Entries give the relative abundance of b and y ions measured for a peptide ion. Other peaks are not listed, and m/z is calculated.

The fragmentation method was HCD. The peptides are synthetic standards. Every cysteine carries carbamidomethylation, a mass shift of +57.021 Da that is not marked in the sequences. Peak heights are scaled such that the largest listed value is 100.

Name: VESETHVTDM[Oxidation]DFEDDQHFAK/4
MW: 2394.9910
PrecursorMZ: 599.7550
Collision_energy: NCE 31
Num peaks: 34
147.113 35 y1
183.113 11 y3(2+)
218.150 33 y2
229.118 85 b2
249.126 8 y6(3+)
315.672 4 y5(2+)
316.150 2 b3
342.153 3 b6(2+)
365.218 39 y3
373.185 11 y6(2+)
430.698 21 y7(2+)
495.220 17 y8(2+)
499.725 3 b9(2+)
502.277 31 y4
568.754 32 y9(2+)
617.593 9 y15(3+)
626.267 7 y10(2+)
630.336 23 y5
630.756 3 b11(2+)
651.276 11 y16(3+)
683.299 17 b6
699.785 3 y11(2+)
723.301 44 y18(3+)
745.363 34 y6
757.299 10 y12(2+)
766.315 24 y19(3+)
807.822 22 y13(2+)
857.357 10 y14(2+)
860.390 100 y7
925.886 11 y15(2+)
976.410 11 y16(2+)
989.432 87 y8
1136.501 19 y9
1251.528 10 y10

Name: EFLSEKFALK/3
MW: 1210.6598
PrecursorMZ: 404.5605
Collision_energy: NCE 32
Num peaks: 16
147.113 100 y1
239.655 1 y4(2+)
260.197 50 y2
277.118 4 b2
303.702 9 y5(2+)
331.234 29 y3
368.224 7 y6(2+)
390.202 1 b3
411.740 100 y7(2+)
468.282 23 y8(2+)
478.302 56 y4
541.816 1 y9(2+)
606.397 50 y5
735.440 16 y6
822.472 31 y7
935.556 1 y8

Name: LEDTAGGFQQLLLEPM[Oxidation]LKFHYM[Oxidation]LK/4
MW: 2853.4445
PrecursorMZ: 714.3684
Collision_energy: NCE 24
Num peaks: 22
147.113 11 y1
243.134 79 b2
260.197 7 y2
358.161 19 b3
459.209 11 b4
530.246 22 b5
565.638 15 y13(3+)
603.333 13 y14(3+)
644.289 12 b7
670.349 50 y10(2+)
734.870 36 y11(2+)
775.743 50 y19(3+)
791.412 99 y12(2+)
799.422 35 y20(3+)
833.104 20 y21(3+)
847.954 100 y13(2+)
871.447 57 y22(3+)
904.496 45 y14(2+)
914.461 27 y23(3+)
968.525 29 y15(2+)
1047.474 16 b10
1160.558 13 b11

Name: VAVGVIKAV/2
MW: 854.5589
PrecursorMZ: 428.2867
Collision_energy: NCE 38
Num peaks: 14
118.086 12 y1
171.113 100 b2
189.123 5 y2
265.189 1 y5(2+)
270.181 18 b3
317.218 77 y3
327.203 25 b4
426.271 1 b5
430.302 22 y4
529.371 3 y5
586.392 25 y6
685.461 4 y7
738.487 1 b8
756.498 3 y8

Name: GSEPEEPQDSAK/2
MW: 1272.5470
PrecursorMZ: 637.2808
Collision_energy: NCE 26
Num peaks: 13
145.061 3 b2
147.113 1 y1
274.103 3 b3
305.182 2 y3
420.209 1 y4
500.199 1 b5
500.733 100 y9(2+)
565.254 4 y10(2+)
629.241 4 b6
645.320 21 y6
774.363 6 y7
903.405 2 y8
1000.458 30 y9

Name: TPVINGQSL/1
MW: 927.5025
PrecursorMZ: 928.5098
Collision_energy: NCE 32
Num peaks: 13
132.102 3 y1
199.108 23 b2
219.134 4 y2
298.176 100 b3
347.193 4 y3
411.260 37 b4
518.257 6 y5
525.303 29 b5
582.325 18 b6
631.341 12 y6
710.383 15 b7
797.415 7 b8
827.462 6 y8

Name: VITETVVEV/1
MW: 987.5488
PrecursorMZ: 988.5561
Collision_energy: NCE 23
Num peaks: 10
314.207 3 b3
346.197 3 y3
443.250 7 b4
544.298 38 b5
546.313 7 y5
643.366 100 b6
675.356 3 y6
742.435 70 b7
776.404 6 y7
871.477 41 b8

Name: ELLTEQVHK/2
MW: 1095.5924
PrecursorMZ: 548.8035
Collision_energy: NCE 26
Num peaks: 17
147.113 30 y1
243.134 75 b2
284.172 23 y2
356.218 16 b3
371.198 20 y6(2+)
383.240 8 y3
427.740 72 y7(2+)
457.266 6 b4
484.282 18 y8(2+)
511.299 16 y4
586.308 4 b5
640.341 36 y5
714.367 2 b6
741.389 100 y6
813.435 4 b7
854.473 74 y7
950.494 8 b8

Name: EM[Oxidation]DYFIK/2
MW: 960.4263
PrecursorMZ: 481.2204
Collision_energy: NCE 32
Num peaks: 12
147.113 100 y1
260.197 68 y2
277.085 4 b2
285.668 1 y4(2+)
392.112 3 b3
407.265 59 y3
416.699 3 y6(2+)
555.176 3 b4
570.329 25 y4
685.356 61 y5
702.244 1 b5
832.391 3 y6

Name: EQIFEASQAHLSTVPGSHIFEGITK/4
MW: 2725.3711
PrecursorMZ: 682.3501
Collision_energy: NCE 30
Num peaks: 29
147.113 13 y1
248.160 18 y2
258.108 54 b2
371.193 5 b3
418.266 9 y4
472.764 14 y8(2+)
516.280 5 y9(2+)
544.790 3 y10(2+)
593.317 100 y11(2+)
641.343 4 y18(3+)
642.851 4 y12(2+)
670.353 27 y19(3+)
693.375 4 y13(2+)
694.032 50 y20(3+)
694.377 83 y6
736.891 11 y14(2+)
737.046 52 y21(3+)
786.069 80 y22(3+)
793.433 10 y15(2+)
807.461 23 y7
823.764 15 y23(3+)
861.962 14 y16(2+)
897.481 5 y17(2+)
1005.026 4 y19(2+)
1031.552 6 y9
1040.545 18 y20(2+)
1088.573 13 y10
1105.066 6 y21(2+)
1185.626 46 y11

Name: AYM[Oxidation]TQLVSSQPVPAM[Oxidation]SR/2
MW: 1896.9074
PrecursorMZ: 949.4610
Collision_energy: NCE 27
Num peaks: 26
175.119 2 y1
235.108 2 b2
262.151 5 y2
382.143 12 b3
409.186 3 y3
480.223 2 y4
483.191 6 b4
577.276 100 y5
611.249 13 b5
676.345 4 y6
708.369 1 y13(2+)
724.333 28 b6
773.397 73 y7
823.402 25 b7
901.456 15 y8
910.434 7 b8
988.488 20 y9
997.466 3 b9
1075.520 67 y10
1125.525 6 b10
1174.589 37 y11
1222.577 2 b11
1287.673 21 y12
1321.646 5 b12
1415.731 5 y13
1516.779 8 y14

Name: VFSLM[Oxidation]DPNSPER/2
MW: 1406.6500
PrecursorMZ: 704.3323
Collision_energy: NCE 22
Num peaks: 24
175.119 10 y1
247.144 55 b2
304.162 2 y2
334.176 29 b3
401.214 37 y3
447.260 9 b4
481.206 16 y8(2+)
488.246 11 y4
537.748 20 y9(2+)
581.264 100 y10(2+)
594.296 22 b5
602.289 4 y5
654.798 40 y11(2+)
699.342 81 y6
709.323 32 b6
806.375 1 b7
814.369 58 y7
920.418 3 b8
961.404 57 y8
1007.450 11 b9
1074.488 16 y9
1161.521 61 y10
1233.546 3 b11
1308.589 2 y11